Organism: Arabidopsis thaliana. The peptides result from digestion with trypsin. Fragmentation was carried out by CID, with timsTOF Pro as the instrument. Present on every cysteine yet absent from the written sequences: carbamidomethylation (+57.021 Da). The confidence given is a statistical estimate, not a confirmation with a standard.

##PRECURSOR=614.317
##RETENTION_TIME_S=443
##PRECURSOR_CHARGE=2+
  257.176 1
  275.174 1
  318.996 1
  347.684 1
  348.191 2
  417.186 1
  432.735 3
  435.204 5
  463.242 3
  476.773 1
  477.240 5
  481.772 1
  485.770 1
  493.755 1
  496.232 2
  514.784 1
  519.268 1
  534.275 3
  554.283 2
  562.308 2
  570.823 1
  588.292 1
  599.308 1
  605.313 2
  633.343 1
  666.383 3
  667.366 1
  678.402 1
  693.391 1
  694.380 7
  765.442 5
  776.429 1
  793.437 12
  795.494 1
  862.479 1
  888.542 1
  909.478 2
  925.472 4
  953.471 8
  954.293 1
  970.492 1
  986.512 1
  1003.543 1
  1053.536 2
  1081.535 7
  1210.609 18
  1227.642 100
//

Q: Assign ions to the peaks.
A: 275.174 = y2 +QK, 435.204 = y3 +C, 534.275 = y4 +V, 633.343 = y5 +V, 1003.543 = y8 +DRV, 496.232 = b4, 347.684 = b6++ +VV, 793.437 = b7 +V, 953.471 = b8 +C, 477.240 = b8++, 1081.535 = b9 +Q, 986.512 = y8-NH3, 493.755 = y8-NH3++, 765.442 = a7, 925.472 = a8, 1053.536 = a9, 605.313 = precursor-H2O++, 1227.642 = precursor

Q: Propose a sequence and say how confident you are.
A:
1) SHDRVVVCQK [confident]